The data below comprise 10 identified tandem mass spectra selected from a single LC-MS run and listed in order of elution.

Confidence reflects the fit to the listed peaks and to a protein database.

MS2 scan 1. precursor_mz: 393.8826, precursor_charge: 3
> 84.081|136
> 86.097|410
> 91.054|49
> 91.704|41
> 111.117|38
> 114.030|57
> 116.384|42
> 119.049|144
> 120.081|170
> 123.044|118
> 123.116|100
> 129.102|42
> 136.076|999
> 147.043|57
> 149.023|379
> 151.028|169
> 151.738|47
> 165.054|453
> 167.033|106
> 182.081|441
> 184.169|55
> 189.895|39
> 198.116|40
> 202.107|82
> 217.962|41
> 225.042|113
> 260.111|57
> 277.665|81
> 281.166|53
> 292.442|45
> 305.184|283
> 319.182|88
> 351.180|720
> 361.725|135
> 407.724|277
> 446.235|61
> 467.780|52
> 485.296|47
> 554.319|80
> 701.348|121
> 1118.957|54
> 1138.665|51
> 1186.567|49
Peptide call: FLRHM[Oxidation]ILAY
How sure: firm, 98%
From protein: Anaphase-promoting complex subunit 5 (ANAPC5, Q9UJX4) | Order not fixed by the main ion series: F1-H4, L7-A8
Fragment ions: [(86.10, "imm. L/I"), (120.08, "imm. F"), (136.08, "imm. Y"), (182.08, "y1"), (277.67, "b4++"), (351.18, "b5++"), (407.72, "b6++"), (554.32, "b4"), (701.35, "b5")]

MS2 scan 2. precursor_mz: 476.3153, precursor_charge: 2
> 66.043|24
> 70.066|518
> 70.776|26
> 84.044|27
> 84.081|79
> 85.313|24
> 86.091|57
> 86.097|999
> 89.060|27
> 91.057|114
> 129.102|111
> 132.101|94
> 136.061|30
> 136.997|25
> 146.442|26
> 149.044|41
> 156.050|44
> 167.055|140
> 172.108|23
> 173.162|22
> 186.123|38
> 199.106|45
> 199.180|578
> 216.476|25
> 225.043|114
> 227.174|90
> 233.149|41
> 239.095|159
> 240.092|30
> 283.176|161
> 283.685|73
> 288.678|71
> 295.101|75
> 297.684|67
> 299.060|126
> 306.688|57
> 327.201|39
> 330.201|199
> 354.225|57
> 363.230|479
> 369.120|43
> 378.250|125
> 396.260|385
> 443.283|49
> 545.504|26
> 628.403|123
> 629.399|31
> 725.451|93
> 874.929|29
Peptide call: LLPGKLPTL
How sure: firm, 99%
From protein: WASH complex subunit 2A (WASHC2A, Q641Q2) | Order not fixed by the main ion series: G4-K5
Fragment ions: [(70.07, "imm. P"), (84.08, "imm. K-NH3"), (86.10, "imm. L/I"), (132.10, "y1"), (186.12, "internal GK"), (199.11, "internal PT"), (199.18, "a2"), (227.17, "b2"), (233.15, "y2"), (283.18, "internal PGK"), (330.20, "y3"), (354.23, "y7-H2O++"), (363.23, "y7++"), (396.26, "internal LPGK"), (443.28, "y4"), (628.40, "y6"), (725.45, "y7")]

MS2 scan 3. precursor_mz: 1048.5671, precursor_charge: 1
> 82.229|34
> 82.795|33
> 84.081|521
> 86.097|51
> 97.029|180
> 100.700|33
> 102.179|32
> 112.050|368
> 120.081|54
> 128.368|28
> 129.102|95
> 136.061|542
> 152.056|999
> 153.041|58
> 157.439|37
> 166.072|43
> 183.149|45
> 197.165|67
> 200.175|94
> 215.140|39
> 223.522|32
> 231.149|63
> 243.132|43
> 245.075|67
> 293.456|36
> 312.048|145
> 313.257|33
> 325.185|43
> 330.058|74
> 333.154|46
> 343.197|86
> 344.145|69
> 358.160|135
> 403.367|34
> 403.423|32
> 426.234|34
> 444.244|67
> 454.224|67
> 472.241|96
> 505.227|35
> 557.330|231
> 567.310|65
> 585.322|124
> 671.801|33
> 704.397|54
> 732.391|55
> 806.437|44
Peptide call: KVDEIFGQL
How sure: good, 90%
From protein: H/ACA ribonucleoprotein complex subunit 1 (GAR1, Q9NY12) | Order not fixed by the main ion series: K1-D3, G7-L9
Fragment ions: [(84.08, "imm. K-NH3"), (86.10, "imm. L/I"), (120.08, "imm. F"), (200.18, "a2"), (343.20, "b3"), (444.24, "a4"), (454.22, "b4-H2O"), (472.24, "b4"), (557.33, "a5"), (567.31, "b5-H2O"), (585.32, "b5"), (704.40, "a6"), (732.39, "b6")]

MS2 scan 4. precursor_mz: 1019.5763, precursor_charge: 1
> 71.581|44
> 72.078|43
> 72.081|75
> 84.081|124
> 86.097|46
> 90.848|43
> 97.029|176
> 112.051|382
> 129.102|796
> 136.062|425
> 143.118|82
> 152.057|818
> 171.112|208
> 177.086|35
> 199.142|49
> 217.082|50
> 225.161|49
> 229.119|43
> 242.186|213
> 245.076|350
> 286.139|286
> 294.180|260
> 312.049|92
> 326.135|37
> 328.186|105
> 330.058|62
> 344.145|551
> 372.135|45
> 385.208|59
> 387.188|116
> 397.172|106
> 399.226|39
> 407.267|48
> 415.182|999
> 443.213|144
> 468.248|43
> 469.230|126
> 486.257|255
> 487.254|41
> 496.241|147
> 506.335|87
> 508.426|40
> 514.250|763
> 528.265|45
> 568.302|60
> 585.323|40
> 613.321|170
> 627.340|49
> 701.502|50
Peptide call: AVDEVVLKF
How sure: firm, 99%
From protein: Procollagen-lysine,2-oxoglutarate 5-dioxygenase 2 (PLOD2, O00469) | Order not fixed by the main ion series: A1-V2, K8-F9
Fragment ions: [(72.08, "imm. V"), (84.08, "imm. K-NH3"), (86.10, "imm. L/I"), (143.12, "a2"), (171.11, "b2"), (286.14, "b3"), (294.18, "y2"), (326.14, "internal VDE-H2O"), (328.19, "internal EVV"), (344.15, "internal VDE"), (387.19, "a4"), (397.17, "b4-H2O"), (407.27, "y3"), (415.18, "b4"), (443.21, "internal VDEV"), (486.26, "a5"), (496.24, "b5-H2O"), (506.34, "y4"), (514.25, "b5"), (585.32, "a6"), (613.32, "b6")]

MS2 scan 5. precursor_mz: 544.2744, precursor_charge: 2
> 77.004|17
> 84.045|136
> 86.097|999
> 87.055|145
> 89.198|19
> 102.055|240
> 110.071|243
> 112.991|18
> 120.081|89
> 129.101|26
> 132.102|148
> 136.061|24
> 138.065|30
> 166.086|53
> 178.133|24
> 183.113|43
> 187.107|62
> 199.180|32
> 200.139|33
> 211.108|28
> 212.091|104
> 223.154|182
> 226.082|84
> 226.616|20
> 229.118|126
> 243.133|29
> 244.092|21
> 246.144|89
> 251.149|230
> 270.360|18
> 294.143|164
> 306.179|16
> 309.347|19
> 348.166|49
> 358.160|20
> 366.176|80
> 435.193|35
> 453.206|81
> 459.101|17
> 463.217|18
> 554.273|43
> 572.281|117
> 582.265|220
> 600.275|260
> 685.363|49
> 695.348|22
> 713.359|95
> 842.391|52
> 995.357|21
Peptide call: HIDSFIENL
How sure: firm, 99%
From protein: Transportin-1 (TNPO1, Q92973) | Order not fixed by the main ion series: H1-I2
Fragment ions: [(84.05, "imm. E-H2O"), (86.10, "imm. L/I"), (87.06, "imm. N"), (102.06, "imm. E"), (110.07, "imm. H"), (120.08, "imm. F"), (132.10, "y1"), (223.15, "a2"), (226.08, "internal EN-H2O"), (229.12, "y2-NH3"), (243.13, "internal IE"), (244.09, "internal EN"), (246.14, "y2"), (251.15, "b2"), (348.17, "b3-H2O"), (358.16, "y3-NH3"), (366.18, "b3"), (435.19, "b4-H2O"), (453.21, "b4"), (463.22, "internal IDSF"), (572.28, "a5"), (582.27, "b5-H2O"), (600.28, "b5"), (685.36, "a6"), (695.35, "b6-H2O"), (713.36, "b6"), (842.39, "b7")]

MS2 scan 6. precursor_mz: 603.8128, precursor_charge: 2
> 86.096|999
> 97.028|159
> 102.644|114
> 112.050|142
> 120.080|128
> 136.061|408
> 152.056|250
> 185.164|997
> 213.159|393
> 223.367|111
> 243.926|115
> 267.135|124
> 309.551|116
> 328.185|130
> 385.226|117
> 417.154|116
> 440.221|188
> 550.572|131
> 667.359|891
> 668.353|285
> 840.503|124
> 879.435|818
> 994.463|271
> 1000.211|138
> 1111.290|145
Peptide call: VLDPDLRMTF
How sure: good, 90%
From protein: Protein SDA1 homolog (SDAD1, Q9NVU7) | Order not fixed by the main ion series: V1-L2, P4-D5, L6-M8, T9-F10
Fragment ions: [(86.10, "imm. L/I"), (120.08, "imm. F"), (185.16, "a2"), (213.16, "b2"), (267.14, "y2"), (328.19, "b3"), (440.22, "y7++"), (667.36, "y5"), (879.44, "y7"), (994.46, "y8")]

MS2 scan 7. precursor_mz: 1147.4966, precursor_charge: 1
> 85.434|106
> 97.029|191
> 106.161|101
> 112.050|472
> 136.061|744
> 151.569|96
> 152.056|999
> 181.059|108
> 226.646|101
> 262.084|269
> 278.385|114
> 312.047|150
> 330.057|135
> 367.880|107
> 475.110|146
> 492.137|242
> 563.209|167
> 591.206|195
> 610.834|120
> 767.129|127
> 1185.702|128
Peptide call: NM[Oxidation]DDVIYYV
How sure: good, 90%
From protein: RING finger protein 145 (RNF145, Q96MT1) | Order not fixed by the main ion series: N1-M2, I6-V9
Fragment ions: [(262.08, "b2"), (475.11, "b4-NH3"), (492.14, "b4"), (563.21, "a5"), (591.21, "b5")]

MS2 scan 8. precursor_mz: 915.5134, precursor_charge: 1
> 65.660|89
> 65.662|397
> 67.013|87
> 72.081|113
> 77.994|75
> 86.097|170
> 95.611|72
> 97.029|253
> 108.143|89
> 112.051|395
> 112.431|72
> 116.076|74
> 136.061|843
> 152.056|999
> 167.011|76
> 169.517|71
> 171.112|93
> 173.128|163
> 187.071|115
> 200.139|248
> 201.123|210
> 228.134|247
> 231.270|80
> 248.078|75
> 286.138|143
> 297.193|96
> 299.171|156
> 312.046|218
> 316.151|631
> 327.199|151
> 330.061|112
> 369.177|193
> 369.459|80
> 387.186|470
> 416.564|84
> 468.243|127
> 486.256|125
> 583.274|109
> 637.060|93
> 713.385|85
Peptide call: SLDAVNLAL
How sure: good, 95%
From protein: Nuclear pore complex protein Nup205 (NUP205, Q92621) | Order not fixed by the main ion series: S1-L2, N6-L7, A8-L9
Fragment ions: [(72.08, "imm. V"), (86.10, "imm. L/I"), (173.13, "a2"), (201.12, "b2"), (286.14, "internal DAV"), (299.17, "internal NLA"), (316.15, "b3"), (369.18, "b4-H2O"), (387.19, "b4"), (468.24, "b5-H2O"), (486.26, "b5"), (583.27, "b6-NH3"), (713.39, "b7")]

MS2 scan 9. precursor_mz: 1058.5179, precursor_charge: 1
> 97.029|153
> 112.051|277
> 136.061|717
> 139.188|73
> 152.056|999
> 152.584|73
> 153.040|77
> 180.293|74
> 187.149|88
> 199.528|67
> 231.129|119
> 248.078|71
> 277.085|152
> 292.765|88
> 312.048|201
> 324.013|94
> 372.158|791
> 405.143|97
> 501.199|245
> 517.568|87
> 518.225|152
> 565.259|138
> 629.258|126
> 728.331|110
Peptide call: [Gln->pyro-Glu]-QLM[Oxidation]EQVAQL
How sure: firm, 98%
From protein: Dynactin subunit 1 (DCTN1, Q14203) | Order not fixed by the main ion series: Q1-M3, A7-L9
Fragment ions: [(372.16, "b3"), (405.14, "internal M[Oxidation]EQ"), (501.20, "b4"), (518.23, "internal LM[Oxidation]EQ"), (565.26, "b5-CH4SO"), (629.26, "b5"), (728.33, "b6")]

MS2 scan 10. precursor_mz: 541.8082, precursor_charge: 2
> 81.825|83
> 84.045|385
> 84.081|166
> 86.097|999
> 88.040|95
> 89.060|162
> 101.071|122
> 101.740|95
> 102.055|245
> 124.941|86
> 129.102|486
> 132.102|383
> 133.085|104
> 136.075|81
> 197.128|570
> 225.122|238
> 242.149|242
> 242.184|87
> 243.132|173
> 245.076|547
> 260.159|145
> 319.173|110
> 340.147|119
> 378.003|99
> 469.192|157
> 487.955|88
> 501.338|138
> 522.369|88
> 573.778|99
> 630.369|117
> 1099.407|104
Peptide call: [Gln->pyro-Glu]-QIDELKLQL
How sure: firm, 99%
From protein: Myosin-10 (MYH10, P35580) | Order not fixed by the main ion series: Q1-I2, K6-L7
Fragment ions: [(84.05, "a1"), (84.08, "imm. K-NH3"), (86.10, "imm. L/I"), (88.04, "imm. D"), (101.07, "imm. Q"), (102.06, "imm. E"), (132.10, "y1"), (197.13, "a2"), (225.12, "b2"), (242.15, "y2-H2O"), (242.18, "internal LK"), (243.13, "y2-NH3"), (245.08, "internal DE"), (260.16, "y2"), (340.15, "b3"), (469.19, "b4"), (501.34, "y4")]

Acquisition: organism=Homo sapiens. Tissue pulverised and lysed; HLA class I complexes immunopurified with W6/32 antibody on Protein G; peptides eluted in 10% acetic acid; offline RP-HPLC into 11 pooled fractions; nano LC-MS/MS on Q Exactive, label-free. The sample: material: kidney tumour tissue; clinical group: renal cell carcinoma; extract: HLA class I immunopeptides (W6/32 immunoprecipitation); fraction: 6. The workflow contained no protease digestion step. Which instrument? Q Exactive HF.